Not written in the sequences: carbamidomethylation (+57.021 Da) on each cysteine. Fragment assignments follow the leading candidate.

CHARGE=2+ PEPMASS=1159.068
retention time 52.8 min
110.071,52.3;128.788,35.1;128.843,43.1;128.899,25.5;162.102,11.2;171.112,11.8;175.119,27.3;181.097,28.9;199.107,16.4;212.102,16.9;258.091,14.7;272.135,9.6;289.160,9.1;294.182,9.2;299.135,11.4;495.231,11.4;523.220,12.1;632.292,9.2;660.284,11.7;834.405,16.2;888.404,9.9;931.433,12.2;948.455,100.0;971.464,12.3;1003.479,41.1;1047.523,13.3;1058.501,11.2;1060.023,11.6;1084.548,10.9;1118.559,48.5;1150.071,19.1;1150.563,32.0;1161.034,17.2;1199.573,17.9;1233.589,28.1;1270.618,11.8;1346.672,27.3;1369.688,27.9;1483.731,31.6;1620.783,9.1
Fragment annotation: 175.119 is y1 +R; 289.160 is y2 +N; 948.455 is y8; 1047.523 is y9 +V; 1118.559 is y10 +A; 1233.589 is y11 +D; 1346.672 is y12 +L; 1483.731 is y13 +H; 1620.783 is y14 +H; 1003.479 is y18++; 1060.023 is y19++ +L; 199.107 is b2 +PT; 834.405 is b8; 971.464 is b9 +H; 1084.548 is b10 +L; 1199.573 is b11 +D; 1270.618 is b12 +A; 1369.688 is b13 +V; 272.135 is y2-NH3; 931.433 is y8-NH3; 181.097 is b2-H2O; 294.182 is b3-H2O; 171.112 is a2; 1150.071 is p-H2O++; 1150.563 is p-NH3++; 212.102 is int PN; 258.091 is int PC; 299.135 is int PNS; 660.284 is int PNSSHH; 110.071 is H immonium
Call: PTLPNSSHHLDAVPCSTTINR (confident, 99%)
Mods: only the fixed ones; Calculated mass: 2316.1281 Da; Intensity explained: 79%; Cleavages seen: 11 of 20; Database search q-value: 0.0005; From protein: SWI/SNF-related matrix-associated actin-dependent regulator of chromatin subfamily B member 1 (SMARCB1, Q12824); Residues: 133-153; Protein's organism: Homo sapiens; Observed mass: 2316.121 Da

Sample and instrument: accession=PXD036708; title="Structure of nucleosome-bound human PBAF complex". The sample was sourced from Homo sapiens. Conditions of this sample: strain: Expi293F; material: purified recombinant PBAF complex bound to acetylated nucleosome; treatment: DSS cross-linking with ADP-BeF3. Enzyme: trypsin. Mass spectrometer Q Exactive, fragmentation HCD.